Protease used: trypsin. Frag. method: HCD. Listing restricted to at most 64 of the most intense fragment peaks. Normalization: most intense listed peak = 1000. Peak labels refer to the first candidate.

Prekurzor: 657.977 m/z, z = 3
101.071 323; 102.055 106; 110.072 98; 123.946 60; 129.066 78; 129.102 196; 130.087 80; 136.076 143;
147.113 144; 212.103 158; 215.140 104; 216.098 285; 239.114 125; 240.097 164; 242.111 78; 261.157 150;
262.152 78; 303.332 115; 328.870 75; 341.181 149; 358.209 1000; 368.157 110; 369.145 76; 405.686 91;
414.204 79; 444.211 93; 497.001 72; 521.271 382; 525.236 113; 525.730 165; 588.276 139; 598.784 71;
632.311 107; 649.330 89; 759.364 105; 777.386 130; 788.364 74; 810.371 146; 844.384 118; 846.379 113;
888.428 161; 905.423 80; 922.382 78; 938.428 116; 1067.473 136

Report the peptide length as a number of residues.
16 amino acid residues.

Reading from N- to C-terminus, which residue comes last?
That is lysine (K).

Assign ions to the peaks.
147.113 = y1; 261.157 = y2; 358.209 = y3; 521.271 = y4; 649.330 = y5; 777.386 = y6; 216.098 = b2; 810.371 = b7; 405.686 = b7^2; 938.428 = b8; 1067.473 = b9; 129.102 = y1-H2O; 130.087 = y1-NH3; 341.181 = y3-NH3; 888.428 = y7-NH3; 525.236 = b9-H2O^2; 525.730 = b9-NH3^2; 212.103 = internal PN; 215.140 = internal TL; 101.071 = imm. Q; 102.055 = imm. E; 110.072 = imm. H; 136.076 = imm. Y

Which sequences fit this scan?
1) TNTLHENQEQQQYPNK, near certain

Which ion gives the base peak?
The signal at m/z 358.209 corresponds to y3, namely the last 3 residues (PNK), charge 1+.

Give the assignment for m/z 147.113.
The peak at m/z 147.113 is y1: the last residue (K), charge 1+.